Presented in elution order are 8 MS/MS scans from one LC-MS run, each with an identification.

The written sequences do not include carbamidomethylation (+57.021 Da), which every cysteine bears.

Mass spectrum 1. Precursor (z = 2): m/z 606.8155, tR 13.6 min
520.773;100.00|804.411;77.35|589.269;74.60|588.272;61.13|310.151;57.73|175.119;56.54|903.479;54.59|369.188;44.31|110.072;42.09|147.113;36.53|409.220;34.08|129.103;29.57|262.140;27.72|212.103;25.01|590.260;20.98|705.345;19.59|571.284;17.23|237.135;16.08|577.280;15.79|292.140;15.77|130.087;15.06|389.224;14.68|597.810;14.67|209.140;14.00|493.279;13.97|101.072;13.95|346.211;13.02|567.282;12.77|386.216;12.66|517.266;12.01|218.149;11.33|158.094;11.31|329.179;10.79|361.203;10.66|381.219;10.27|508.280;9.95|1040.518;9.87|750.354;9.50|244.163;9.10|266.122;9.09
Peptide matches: {"ATHVVQSEVDK": "99%"}
Modified residues: none | Formula: C51H85N15O19 | Cleavages seen: 7 of 10 | Source protein: ELMO domain-containing protein 2 (ELMOD2, Q8IZ81) | Order not shown by the fragments: A1-T2, S7-V9
Ion assignments:
520.773;100.00 = y9²⁺|804.411;77.35 = y7|589.269;74.60 = ?|588.272;61.13 = ?|310.151;57.73 = b3|175.119;56.54 = ?|903.479;54.59 = y8|369.188;44.31 = ?|110.072;42.09 = imm(H)|147.113;36.53 = y1|409.220;34.08 = b4|129.103;29.57 = y1-H2O|262.140;27.72 = y2|212.103;25.01 = ?|590.260;20.98 = ?|705.345;19.59 = y6|571.284;17.23 = ?|237.135;16.08 = int HV|577.280;15.79 = y5|292.140;15.77 = b3-H2O|130.087;15.06 = y1-NH3|389.224;14.68 = ?|597.810;14.67 = prec-H2O²⁺|209.140;14.00 = int HV-CO|493.279;13.97 = ?|101.072;13.95 = imm(Q)|346.211;13.02 = ?|567.282;12.77 = ?|386.216;12.66 = ?|517.266;12.01 = ?|218.149;11.33 = ?|158.094;11.31 = ?|329.179;10.79 = ?|361.203;10.66 = ?|381.219;10.27 = ?|508.280;9.95 = ?|1040.518;9.87 = ?|750.354;9.50 = ?|244.163;9.10 = ?|266.122;9.09 = ?

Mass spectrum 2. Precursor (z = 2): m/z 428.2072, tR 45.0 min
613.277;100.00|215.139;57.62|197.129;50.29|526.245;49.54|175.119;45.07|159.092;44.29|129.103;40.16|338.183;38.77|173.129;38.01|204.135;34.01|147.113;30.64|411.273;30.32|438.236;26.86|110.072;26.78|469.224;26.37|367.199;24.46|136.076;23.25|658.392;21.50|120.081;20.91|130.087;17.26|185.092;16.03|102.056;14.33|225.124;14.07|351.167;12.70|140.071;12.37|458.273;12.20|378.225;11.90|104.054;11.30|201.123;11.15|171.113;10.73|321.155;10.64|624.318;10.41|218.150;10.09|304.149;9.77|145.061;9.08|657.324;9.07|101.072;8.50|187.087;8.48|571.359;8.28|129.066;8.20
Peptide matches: {"ELSGMYR": "99%"}
Modified residues: none | Formula: C36H58N10O12S | Cleavages seen: 5 of 6 | Source protein: Popeye domain-containing protein 1 (POPDC1, Q8NE79) | Order not shown by the fragments: E1-L2
Ion assignments:
613.277;100.00 = y5|215.139;57.62 = a2|197.129;50.29 = ?|526.245;49.54 = y4|175.119;45.07 = y1|159.092;44.29 = ?|129.103;40.16 = ?|338.183;38.77 = y2|173.129;38.01 = int LS-CO|204.135;34.01 = ?|147.113;30.64 = ?|411.273;30.32 = ?|438.236;26.86 = ?|110.072;26.78 = ?|469.224;26.37 = y3|367.199;24.46 = ?|136.076;23.25 = imm(Y)|658.392;21.50 = ?|120.081;20.91 = ?|130.087;17.26 = ?|185.092;16.03 = ?|102.056;14.33 = a1|225.124;14.07 = b2-H2O|351.167;12.70 = ?|140.071;12.37 = ?|458.273;12.20 = ?|378.225;11.90 = ?|104.054;11.30 = imm(M)|201.123;11.15 = int LS|171.113;10.73 = ?|321.155;10.64 = y2-NH3|624.318;10.41 = ?|218.150;10.09 = ?|304.149;9.77 = ?|145.061;9.08 = int SG|657.324;9.07 = ?|101.072;8.50 = ?|187.087;8.48 = ?|571.359;8.28 = ?|129.066;8.20 = ?

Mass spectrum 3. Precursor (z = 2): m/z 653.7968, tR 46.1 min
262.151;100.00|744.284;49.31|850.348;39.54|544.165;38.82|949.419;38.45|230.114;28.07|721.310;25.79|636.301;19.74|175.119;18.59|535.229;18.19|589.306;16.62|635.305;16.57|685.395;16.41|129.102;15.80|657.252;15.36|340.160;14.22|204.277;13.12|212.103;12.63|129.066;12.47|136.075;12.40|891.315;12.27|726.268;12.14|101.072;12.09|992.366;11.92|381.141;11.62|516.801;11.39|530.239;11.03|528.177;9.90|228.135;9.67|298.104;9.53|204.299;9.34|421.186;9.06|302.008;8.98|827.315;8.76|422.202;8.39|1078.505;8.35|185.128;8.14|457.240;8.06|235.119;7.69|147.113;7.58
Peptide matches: {"GATQVEWNCNK": "99%"}
Modified residues: only the fixed ones | Formula: C54H83N17O19S | Cleavages seen: 8 of 10 | Source protein: A-kinase anchor protein SPHKAP (SPHKAP, Q2M3C7) | Order not shown by the fragments: G1-A2, C9-N10
Ion assignments:
262.151;100.00 = ?|744.284;49.31 = ?|850.348;39.54 = y6|544.165;38.82 = ?|949.419;38.45 = y7|230.114;28.07 = b3|721.310;25.79 = y5|636.301;19.74 = ?|175.119;18.59 = ?|535.229;18.19 = y4|589.306;16.62 = ?|635.305;16.57 = ?|685.395;16.41 = ?|129.102;15.80 = y1-H2O|657.252;15.36 = ?|340.160;14.22 = b4-H2O|204.277;13.12 = ?|212.103;12.63 = b3-H2O|129.066;12.47 = b2|136.075;12.40 = ?|891.315;12.27 = ?|726.268;12.14 = ?|101.072;12.09 = a2|992.366;11.92 = ?|381.141;11.62 = ?|516.801;11.39 = ?|530.239;11.03 = y8-H2O²⁺|528.177;9.90 = ?|228.135;9.67 = ?|298.104;9.53 = ?|204.299;9.34 = ?|421.186;9.06 = y3|302.008;8.98 = ?|827.315;8.76 = ?|422.202;8.39 = ?|1078.505;8.35 = ?|185.128;8.14 = ?|457.240;8.06 = b5|235.119;7.69 = ?|147.113;7.58 = y1

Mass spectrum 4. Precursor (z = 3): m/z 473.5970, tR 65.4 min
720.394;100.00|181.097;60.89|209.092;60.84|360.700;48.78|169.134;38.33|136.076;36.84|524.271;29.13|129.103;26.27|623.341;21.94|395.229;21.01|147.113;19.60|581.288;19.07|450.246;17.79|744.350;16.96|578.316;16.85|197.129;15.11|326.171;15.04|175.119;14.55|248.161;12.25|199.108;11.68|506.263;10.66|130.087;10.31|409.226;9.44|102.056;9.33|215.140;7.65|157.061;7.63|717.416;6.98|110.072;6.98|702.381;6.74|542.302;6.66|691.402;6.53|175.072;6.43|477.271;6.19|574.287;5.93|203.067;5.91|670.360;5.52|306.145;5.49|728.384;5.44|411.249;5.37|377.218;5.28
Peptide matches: {"DKLELEITDSKK": "90%"}
Modified residues: none | Formula: C61H107N15O23 | Cleavages seen: 4 of 11 | Source protein: General vesicular transport factor p115 (USO1, O60763) | Order not shown by the fragments: D1-E6, D9-K11
Ion assignments:
720.394;100.00 = ?|181.097;60.89 = ?|209.092;60.84 = ?|360.700;48.78 = ?|169.134;38.33 = ?|136.076;36.84 = ?|524.271;29.13 = ?|129.103;26.27 = y1-H2O|623.341;21.94 = ?|395.229;21.01 = ?|147.113;19.60 = y1|581.288;19.07 = ?|450.246;17.79 = ?|744.350;16.96 = ?|578.316;16.85 = y5|197.129;15.11 = ?|326.171;15.04 = ?|175.119;14.55 = ?|248.161;12.25 = ?|199.108;11.68 = ?|506.263;10.66 = ?|130.087;10.31 = y1-NH3|409.226;9.44 = ?|102.056;9.33 = imm(E)|215.140;7.65 = ?|157.061;7.63 = ?|717.416;6.98 = ?|110.072;6.98 = ?|702.381;6.74 = ?|542.302;6.66 = ?|691.402;6.53 = y6|175.072;6.43 = ?|477.271;6.19 = y4|574.287;5.93 = ?|203.067;5.91 = ?|670.360;5.52 = ?|306.145;5.49 = ?|728.384;5.44 = b6|411.249;5.37 = ?|377.218;5.28 = ?

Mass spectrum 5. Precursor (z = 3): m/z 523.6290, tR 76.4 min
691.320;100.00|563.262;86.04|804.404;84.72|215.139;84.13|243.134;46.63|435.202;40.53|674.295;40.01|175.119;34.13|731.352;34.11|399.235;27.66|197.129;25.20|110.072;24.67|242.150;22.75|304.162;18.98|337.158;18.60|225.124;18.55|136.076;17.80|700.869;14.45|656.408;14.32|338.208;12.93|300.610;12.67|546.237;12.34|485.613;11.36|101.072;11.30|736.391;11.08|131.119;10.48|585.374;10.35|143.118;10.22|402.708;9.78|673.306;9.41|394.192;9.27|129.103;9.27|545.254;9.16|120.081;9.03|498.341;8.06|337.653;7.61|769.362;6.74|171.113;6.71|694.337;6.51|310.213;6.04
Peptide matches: {"NPGSHLGLHASPLLR": "90%"}
Modified residues: none | Formula: C69H113N23O19 | Cleavages seen: 5 of 14 | Source protein: Xin actin-binding repeat-containing protein 1 (XIRP1, Q702N8) | Order not shown by the fragments: P2-H9, P12-L14
Ion assignments:
691.320;100.00 = ?|563.262;86.04 = ?|804.404;84.72 = ?|215.139;84.13 = ?|243.134;46.63 = ?|435.202;40.53 = ?|674.295;40.01 = ?|175.119;34.13 = y1|731.352;34.11 = ?|399.235;27.66 = ?|197.129;25.20 = ?|110.072;24.67 = imm(H)|242.150;22.75 = ?|304.162;18.98 = ?|337.158;18.60 = ?|225.124;18.55 = ?|136.076;17.80 = ?|700.869;14.45 = ?|656.408;14.32 = y6|338.208;12.93 = ?|300.610;12.67 = ?|546.237;12.34 = ?|485.613;11.36 = y14³⁺|101.072;11.30 = ?|736.391;11.08 = ?|131.119;10.48 = ?|585.374;10.35 = y5|143.118;10.22 = ?|402.708;9.78 = ?|673.306;9.41 = ?|394.192;9.27 = ?|129.103;9.27 = ?|545.254;9.16 = ?|120.081;9.03 = ?|498.341;8.06 = y4|337.653;7.61 = ?|769.362;6.74 = ?|171.113;6.71 = ?|694.337;6.51 = ?|310.213;6.04 = ?

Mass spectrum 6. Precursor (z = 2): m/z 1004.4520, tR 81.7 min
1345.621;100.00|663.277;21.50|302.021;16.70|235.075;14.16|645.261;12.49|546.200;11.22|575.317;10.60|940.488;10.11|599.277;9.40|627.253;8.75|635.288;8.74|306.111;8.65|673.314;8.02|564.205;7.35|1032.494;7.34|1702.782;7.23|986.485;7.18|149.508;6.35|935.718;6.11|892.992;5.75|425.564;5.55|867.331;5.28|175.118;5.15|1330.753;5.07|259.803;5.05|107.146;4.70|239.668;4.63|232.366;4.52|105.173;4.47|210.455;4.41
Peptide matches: {"SM(ox)ASGGGVPTDEEQATGLER": "90%"}
Modified residues: oxidation on M2 | Formula: C79H130N24O35S | Cleavages seen: 7 of 19 | Source protein: Cytochrome c oxidase subunit 5B, mitochondrial (COX5B, P10606) | Order not shown by the fragments: S1-M2, S4-G7, P9-D11, E12-A15, T16-E19
Ion assignments:
1345.621;100.00 = y12|663.277;21.50 = b8|302.021;16.70 = ?|235.075;14.16 = b2|645.261;12.49 = b8-H2O|546.200;11.22 = b7-H2O|575.317;10.60 = y5|940.488;10.11 = ?|599.277;9.40 = b8-CH4SO|627.253;8.75 = ?|635.288;8.74 = ?|306.111;8.65 = b3|673.314;8.02 = y12²⁺|564.205;7.35 = b7|1032.494;7.34 = y9|1702.782;7.23 = y17|986.485;7.18 = ?|149.508;6.35 = ?|935.718;6.11 = ?|892.992;5.75 = ?|425.564;5.55 = ?|867.331;5.28 = ?|175.118;5.15 = y1|1330.753;5.07 = ?|259.803;5.05 = ?|107.146;4.70 = ?|239.668;4.63 = ?|232.366;4.52 = ?|105.173;4.47 = ?|210.455;4.41 = ?

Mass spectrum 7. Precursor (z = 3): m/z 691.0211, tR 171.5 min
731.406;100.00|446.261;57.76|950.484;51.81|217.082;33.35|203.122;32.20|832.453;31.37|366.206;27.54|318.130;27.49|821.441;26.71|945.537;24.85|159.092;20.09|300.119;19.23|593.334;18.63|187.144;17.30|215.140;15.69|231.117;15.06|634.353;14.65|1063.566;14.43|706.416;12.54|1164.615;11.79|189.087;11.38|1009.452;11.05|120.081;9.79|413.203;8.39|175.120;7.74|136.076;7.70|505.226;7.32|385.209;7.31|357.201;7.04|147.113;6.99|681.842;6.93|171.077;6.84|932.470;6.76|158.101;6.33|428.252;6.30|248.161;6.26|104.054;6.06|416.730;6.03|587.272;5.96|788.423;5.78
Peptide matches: {"MVWSTYSATVLTPGTTVTR": "90%"}
Modified residues: none | Formula: C92H147N23O29S | Cleavages seen: 6 of 18 | Source protein: Titin (TTN, Q8WZ42) | Order not shown by the fragments: M1-V2, W3-V10, G14-T18
Ion assignments:
731.406;100.00 = y7|446.261;57.76 = ?|950.484;51.81 = ?|217.082;33.35 = ?|203.122;32.20 = a2|832.453;31.37 = y8|366.206;27.54 = y7²⁺|318.130;27.49 = ?|821.441;26.71 = ?|945.537;24.85 = y9|159.092;20.09 = imm(W)|300.119;19.23 = ?|593.334;18.63 = ?|187.144;17.30 = int LT-CO|215.140;15.69 = int LT|231.117;15.06 = b2|634.353;14.65 = y6|1063.566;14.43 = ?|706.416;12.54 = ?|1164.615;11.79 = ?|189.087;11.38 = int ST|1009.452;11.05 = b9-H2O|120.081;9.79 = ?|413.203;8.39 = ?|175.120;7.74 = y1|136.076;7.70 = imm(Y)|505.226;7.32 = ?|385.209;7.31 = ?|357.201;7.04 = y7-H2O²⁺|147.113;6.99 = ?|681.842;6.93 = ?|171.077;6.84 = int ST-H2O|932.470;6.76 = ?|158.101;6.33 = ?|428.252;6.30 = ?|248.161;6.26 = ?|104.054;6.06 = imm(M)|416.730;6.03 = y8²⁺|587.272;5.96 = ?|788.423;5.78 = ?
Probable second peptide in the scan: TDTLEDLFPTTK/2 at m/z 690.85, with 147.113 (y1), 217.082 (b2), 248.161 (y2), 318.130 (b3), 446.261 (y4), 593.334 (y5), 706.416 (y6), 821.441 (y7), 950.484 (y8), 1063.566 (y9), 1164.615 (y10)

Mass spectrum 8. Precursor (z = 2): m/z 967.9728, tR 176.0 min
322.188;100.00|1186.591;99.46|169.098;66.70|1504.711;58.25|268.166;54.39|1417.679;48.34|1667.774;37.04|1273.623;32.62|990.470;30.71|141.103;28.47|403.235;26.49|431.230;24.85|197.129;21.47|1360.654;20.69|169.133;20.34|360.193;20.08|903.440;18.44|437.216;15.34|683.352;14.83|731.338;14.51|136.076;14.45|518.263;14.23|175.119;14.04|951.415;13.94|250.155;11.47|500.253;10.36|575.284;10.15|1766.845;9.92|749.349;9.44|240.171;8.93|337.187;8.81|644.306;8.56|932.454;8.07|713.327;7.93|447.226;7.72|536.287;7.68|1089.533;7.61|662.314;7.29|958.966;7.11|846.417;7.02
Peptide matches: {"APVYSGSSPVSGYFVDFR": "99%"}
Modified residues: none | Formula: C90H127N21O27 | Cleavages seen: 16 of 17 | Source protein: Myomesin-2 (MYOM2, P54296) | Order not shown by the fragments: P9-V10
Ion assignments:
322.188;100.00 = y2|1186.591;99.46 = y10|169.098;66.70 = b2|1504.711;58.25 = y14|268.166;54.39 = b3|1417.679;48.34 = y13|1667.774;37.04 = y15|1273.623;32.62 = y11|990.470;30.71 = y8|141.103;28.47 = a2|403.235;26.49 = a4|431.230;24.85 = b4|197.129;21.47 = int PV|1360.654;20.69 = y12|169.133;20.34 = int PV-CO|360.193;20.08 = int PVY|903.440;18.44 = y7|437.216;15.34 = y3|683.352;14.83 = y5|731.338;14.51 = b8-H2O|136.076;14.45 = imm(Y)|518.263;14.23 = b5|175.119;14.04 = y1|951.415;13.94 = ?|250.155;11.47 = b3-H2O|500.253;10.36 = b5-H2O|575.284;10.15 = b6|1766.845;9.92 = y16|749.349;9.44 = b8|240.171;8.93 = a3|337.187;8.81 = ?|644.306;8.56 = b7-H2O|932.454;8.07 = y17²⁺|713.327;7.93 = ?|447.226;7.72 = int PVYS|536.287;7.68 = y4|1089.533;7.61 = b12|662.314;7.29 = b7|958.966;7.11 = prec-H2O²⁺|846.417;7.02 = y6

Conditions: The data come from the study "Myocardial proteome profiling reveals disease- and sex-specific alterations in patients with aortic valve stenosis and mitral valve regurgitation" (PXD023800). Biological source: Homo sapiens. The sample: run type: pooled QC; method: Q Exactive HF-X, label-free data-dependent acquisition, unfractionated. Digest: trypsin. Peptides were fragmented with HCD.